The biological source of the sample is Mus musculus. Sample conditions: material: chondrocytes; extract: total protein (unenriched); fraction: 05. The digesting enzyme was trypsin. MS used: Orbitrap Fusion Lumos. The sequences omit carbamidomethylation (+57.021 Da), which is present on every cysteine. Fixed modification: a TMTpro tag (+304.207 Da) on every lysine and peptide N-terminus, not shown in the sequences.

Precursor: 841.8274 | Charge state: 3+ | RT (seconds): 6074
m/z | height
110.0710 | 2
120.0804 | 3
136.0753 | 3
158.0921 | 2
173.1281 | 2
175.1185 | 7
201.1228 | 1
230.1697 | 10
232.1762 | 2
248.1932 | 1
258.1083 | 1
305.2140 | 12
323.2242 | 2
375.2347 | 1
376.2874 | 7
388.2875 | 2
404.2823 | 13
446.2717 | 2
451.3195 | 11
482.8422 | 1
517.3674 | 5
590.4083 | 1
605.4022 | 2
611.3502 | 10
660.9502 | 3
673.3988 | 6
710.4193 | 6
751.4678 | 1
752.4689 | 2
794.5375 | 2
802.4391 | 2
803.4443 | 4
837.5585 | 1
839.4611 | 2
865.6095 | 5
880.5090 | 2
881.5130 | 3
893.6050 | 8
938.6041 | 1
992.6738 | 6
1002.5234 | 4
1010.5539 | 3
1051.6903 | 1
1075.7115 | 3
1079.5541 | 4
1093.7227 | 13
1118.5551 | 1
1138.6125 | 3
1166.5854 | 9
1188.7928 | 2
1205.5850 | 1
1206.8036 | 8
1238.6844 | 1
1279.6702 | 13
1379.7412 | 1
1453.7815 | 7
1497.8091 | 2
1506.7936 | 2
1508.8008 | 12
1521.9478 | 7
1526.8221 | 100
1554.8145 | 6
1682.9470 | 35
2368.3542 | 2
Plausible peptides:
#1 KGVVTLLSDYEVCK, probability 99%
PTMs: only the fixed ones
Molecular formula: C95[13C]21H194N20[15N]6O32S
Precursor error: +0.2 ppm
Matched intensity: 26%
Bonds covered: 10 of 13
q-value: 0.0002
Precursor neutral mass: 2522.460 Da
Order not shown by the fragments: K1-G2, L7-D9
Labelled peaks: imm. Y = 136.08, tag ion = 305.21, y1 = 451.32, y2 = 611.35, y3 = 710.42, b9-H2O++ = 752.47, b2 = 794.54, y4 = 839.46, a3 = 865.61, b3 = 893.61, b4 = 992.67, y5 = 1002.52, b5-H2O = 1075.71, b5 = 1093.72, b6-H2O = 1188.79, b6 = 1206.80, b9 = 1521.95
Likely co-fragmented peptide: VISFEEQVASIR, charge 2, m/z 841.48; its peaks: y1 = 175.12, y3 = 375.23, y4 = 446.27, b2 = 517.37, y6 = 673.40, b4 = 751.47, y7 = 802.44, b5 = 880.51